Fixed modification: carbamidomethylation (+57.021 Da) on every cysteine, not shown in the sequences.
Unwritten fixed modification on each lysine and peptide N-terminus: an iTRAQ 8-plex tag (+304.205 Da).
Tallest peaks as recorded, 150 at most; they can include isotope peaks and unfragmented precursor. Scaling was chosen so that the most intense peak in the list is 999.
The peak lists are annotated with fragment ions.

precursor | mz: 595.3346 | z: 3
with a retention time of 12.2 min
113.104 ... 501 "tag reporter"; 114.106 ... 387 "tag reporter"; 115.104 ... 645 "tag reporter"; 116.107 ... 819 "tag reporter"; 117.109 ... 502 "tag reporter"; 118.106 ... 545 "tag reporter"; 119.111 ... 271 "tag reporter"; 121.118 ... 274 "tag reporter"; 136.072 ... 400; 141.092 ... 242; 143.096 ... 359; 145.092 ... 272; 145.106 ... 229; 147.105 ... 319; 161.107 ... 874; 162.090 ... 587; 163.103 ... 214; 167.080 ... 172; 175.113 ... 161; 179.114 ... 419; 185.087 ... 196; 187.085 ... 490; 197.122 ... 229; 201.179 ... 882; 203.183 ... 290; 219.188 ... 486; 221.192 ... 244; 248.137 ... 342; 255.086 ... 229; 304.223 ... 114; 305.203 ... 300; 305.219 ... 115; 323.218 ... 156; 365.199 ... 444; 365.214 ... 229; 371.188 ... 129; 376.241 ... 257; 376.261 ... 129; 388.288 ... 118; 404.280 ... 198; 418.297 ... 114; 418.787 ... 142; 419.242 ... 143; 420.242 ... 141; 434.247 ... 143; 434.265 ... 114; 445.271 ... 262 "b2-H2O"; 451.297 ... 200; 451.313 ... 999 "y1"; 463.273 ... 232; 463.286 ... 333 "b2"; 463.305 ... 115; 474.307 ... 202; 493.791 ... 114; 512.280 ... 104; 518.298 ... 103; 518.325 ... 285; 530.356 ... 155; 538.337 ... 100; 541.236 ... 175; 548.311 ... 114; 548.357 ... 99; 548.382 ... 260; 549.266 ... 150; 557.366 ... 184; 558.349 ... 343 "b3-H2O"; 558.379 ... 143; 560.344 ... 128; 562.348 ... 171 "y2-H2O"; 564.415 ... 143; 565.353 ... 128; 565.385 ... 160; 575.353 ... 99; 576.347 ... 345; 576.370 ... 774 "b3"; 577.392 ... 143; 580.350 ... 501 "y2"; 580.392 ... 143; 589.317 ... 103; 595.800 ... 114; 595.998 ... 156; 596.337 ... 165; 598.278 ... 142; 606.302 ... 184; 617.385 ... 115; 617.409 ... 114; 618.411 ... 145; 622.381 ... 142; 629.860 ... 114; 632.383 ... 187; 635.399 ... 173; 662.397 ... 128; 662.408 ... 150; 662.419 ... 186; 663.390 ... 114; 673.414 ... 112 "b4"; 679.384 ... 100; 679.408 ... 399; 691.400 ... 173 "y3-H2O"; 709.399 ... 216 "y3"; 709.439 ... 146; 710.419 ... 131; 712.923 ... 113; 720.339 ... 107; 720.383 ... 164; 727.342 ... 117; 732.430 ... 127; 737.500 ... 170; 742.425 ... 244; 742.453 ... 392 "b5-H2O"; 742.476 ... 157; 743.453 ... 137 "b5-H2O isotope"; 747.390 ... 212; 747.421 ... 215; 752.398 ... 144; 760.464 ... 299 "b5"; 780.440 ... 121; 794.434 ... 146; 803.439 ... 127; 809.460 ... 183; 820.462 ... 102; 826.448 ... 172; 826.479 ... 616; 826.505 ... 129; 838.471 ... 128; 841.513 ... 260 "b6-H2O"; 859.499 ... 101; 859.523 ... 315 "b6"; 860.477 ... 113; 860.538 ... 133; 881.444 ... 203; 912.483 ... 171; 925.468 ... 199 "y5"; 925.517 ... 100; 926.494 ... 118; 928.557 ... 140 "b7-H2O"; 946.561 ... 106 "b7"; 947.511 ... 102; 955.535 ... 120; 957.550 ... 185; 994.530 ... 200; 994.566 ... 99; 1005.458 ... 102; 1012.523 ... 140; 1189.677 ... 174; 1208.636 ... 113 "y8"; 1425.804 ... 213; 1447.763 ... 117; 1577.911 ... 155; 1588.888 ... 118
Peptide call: ASLPSVSEEEK
ID confidence: 98%
PTMs: only the fixed ones
Chemical formula: C63[13C]14H130N18[15N]2O27
Calculated mass: 1782.9825 Da
Precursor mass error: -0.3 ppm
Explained intensity: 29%
Cleavages seen: 9 of 10
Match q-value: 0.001
Observed mass: 1782.982 Da

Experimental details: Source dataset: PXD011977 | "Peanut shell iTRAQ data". The sample was obtained from Arachis hypogaea. Digested with trypsin. The data come from TripleTOF 5600.